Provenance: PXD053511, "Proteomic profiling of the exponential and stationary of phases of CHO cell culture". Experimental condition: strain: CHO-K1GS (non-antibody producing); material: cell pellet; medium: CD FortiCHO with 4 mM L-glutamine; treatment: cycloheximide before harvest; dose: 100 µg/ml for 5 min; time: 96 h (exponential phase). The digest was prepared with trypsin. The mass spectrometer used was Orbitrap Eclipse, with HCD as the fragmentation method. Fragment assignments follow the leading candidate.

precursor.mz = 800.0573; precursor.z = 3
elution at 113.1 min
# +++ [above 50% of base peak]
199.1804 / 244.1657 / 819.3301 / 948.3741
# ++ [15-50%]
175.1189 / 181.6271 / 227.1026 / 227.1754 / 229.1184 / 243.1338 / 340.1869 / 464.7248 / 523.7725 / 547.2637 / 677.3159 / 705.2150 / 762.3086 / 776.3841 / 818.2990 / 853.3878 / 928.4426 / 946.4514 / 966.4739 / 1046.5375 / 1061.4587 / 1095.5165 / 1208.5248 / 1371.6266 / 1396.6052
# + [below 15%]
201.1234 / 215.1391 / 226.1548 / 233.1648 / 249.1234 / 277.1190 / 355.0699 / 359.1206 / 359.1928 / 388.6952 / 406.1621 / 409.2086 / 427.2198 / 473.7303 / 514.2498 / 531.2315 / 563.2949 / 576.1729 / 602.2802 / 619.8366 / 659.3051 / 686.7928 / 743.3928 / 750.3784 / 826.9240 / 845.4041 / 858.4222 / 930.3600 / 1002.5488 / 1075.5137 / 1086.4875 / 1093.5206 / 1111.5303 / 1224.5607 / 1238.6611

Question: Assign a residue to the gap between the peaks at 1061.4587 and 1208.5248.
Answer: A residue mass of 147.0684, that of phenylalanine (F), matches the observed gap of 147.0661.

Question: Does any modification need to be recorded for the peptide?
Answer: Reportable modification: yes; carbamidomethylation on C16.

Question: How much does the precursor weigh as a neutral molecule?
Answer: A neutral mass of 2397.150 Da follows from (m/z − 1.00728) × 3.

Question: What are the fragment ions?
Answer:
* 244.17 = y2
* 359.19 = y3
* 602.28 = y5
* 762.31 = y6
* 819.33 = y7
* 948.37 = y8
* 1061.46 = y9
* 531.23 = y9++
* 1208.52 = y10
* 1396.61 = y12
* 1086.49 = y19++
* 227.18 = b2
* 1002.55 = b9
* 226.15 = y2-H2O
* 930.36 = y8-H2O
* 199.18 = a2
* 201.12 = internal IS
* 215.14 = internal EI-CO
* 227.10 = internal PE
* 243.13 = internal EI
* 249.12 = internal TF
* 340.19 = internal IPE
* 359.12 = internal QDD
* 427.22 = internal PEIS
* 514.25 = internal PEISS
* 677.32 = internal PEISSY

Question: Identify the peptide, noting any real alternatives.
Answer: IIPEISSYVSTFLEGC[+57.0215]QDDPK (confidence 99%)
Probably mixed in: GHHVAQLDPLGILDADLDSSVPADIISSTDK, 4+, precursor 800.66. Ions: b7 743.39, b8 858.42, y10 1046.54, b12 1238.66